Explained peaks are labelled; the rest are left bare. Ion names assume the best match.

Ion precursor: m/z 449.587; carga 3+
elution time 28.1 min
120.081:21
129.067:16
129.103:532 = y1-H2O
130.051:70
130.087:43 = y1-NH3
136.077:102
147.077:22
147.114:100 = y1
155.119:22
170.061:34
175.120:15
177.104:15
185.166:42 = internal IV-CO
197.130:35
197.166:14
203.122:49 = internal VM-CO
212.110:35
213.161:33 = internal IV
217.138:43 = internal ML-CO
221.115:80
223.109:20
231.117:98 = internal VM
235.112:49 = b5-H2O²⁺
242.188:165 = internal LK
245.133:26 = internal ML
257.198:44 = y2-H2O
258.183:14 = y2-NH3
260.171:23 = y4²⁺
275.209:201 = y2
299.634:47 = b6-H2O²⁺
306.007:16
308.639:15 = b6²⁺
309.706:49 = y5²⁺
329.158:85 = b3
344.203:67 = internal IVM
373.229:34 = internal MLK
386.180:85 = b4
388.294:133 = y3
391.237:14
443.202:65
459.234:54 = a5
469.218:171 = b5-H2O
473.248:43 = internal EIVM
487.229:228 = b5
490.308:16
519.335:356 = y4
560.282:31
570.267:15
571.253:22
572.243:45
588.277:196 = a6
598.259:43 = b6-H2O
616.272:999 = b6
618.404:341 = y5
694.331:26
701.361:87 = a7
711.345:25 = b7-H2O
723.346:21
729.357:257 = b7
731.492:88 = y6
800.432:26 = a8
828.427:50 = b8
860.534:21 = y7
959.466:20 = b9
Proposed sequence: RGDGTEIVMLKK, 0.99
Modified residues: none
Formula: C57H103N17O18S
Calculated monoisotopic mass: 1345.7388 Da
Intensity explained: 87%
Bonds covered: 9 of 11
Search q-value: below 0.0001
Neutral mass: 1345.739 Da

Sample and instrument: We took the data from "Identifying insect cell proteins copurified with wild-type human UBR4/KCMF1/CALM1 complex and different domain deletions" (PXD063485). The sample was sourced from Trichoplusia ni. Sample conditions: strain: High Five cells; material: purified recombinant human UBR4/KCMF1/CALM1 complex with copurified insect proteins; extract: HisTrap affinity and size-exclusion purification. Digestion enzyme: trypsin. Spectra were acquired by HCD fragmentation; the instrument was Orbitrap Exploris 480.